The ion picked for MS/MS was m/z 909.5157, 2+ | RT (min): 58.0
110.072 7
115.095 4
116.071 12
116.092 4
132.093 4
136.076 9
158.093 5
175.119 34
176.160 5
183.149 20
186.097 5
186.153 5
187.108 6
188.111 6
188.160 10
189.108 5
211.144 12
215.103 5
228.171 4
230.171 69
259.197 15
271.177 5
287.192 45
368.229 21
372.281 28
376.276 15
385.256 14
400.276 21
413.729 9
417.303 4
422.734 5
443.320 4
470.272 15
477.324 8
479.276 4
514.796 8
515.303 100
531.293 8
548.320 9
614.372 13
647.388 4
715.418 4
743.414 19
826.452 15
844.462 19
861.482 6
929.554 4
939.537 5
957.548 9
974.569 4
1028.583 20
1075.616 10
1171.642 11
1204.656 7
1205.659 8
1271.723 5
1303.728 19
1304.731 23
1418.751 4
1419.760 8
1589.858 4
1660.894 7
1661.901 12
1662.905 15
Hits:
1. (tmt)-GIDVETIAE(me)VYPIR [fairly high]
Mods: a TMT 6/10/11-plex tag on the N-terminus and methylation on E9; Chemical formula: C80[13C]4H137N18[15N]O25; Explained intensity: 78%; Protein match: Phosphorylase b kinase regulatory subunit alpha, skeletal muscle isoform (Phka1, P18826); Residues: 459-472
What each peak is:
- 515.303: b3
- 230.171: whole tag
- 287.192: b1
- 175.119: y1
- 372.281: a2
- 1304.731: y11 M+1
- 368.229: y3-NH3
- 400.276: b2
- 183.149: internal-PI-CO
- 1028.583: b8
- 1303.728: y11
- 743.414: b5
- 844.462: b6
- 826.452: b6-H2O
- 259.197: a1
- 385.256: y3
- 614.372: b4
- 211.144: internal-PI
- 1171.642: b9
- 1075.616: y9
- 548.320: y4
- 957.548: b7
- 136.076: immonium Y
- 1205.659: y10 M+1
- 531.293: y4-NH3
- 1204.656: y10
- 861.482: y7
- 187.108: internal-DV-CO
- 422.734: y7-NH3(2+)
- 939.537: b7-H2O
- 215.103: internal-DV
- 271.177: y2-NH3
- 158.093: y1-NH3
- 479.276: y8-NH3(2+)
- 1418.751: y12
- 974.569: y8
- 929.554: a7
- 647.388: y5
- 715.418: a5

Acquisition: The sample was obtained from Mus musculus. Protease used: trypsin. The instrument in this experiment was Q Exactive; ions were fragmented by HCD.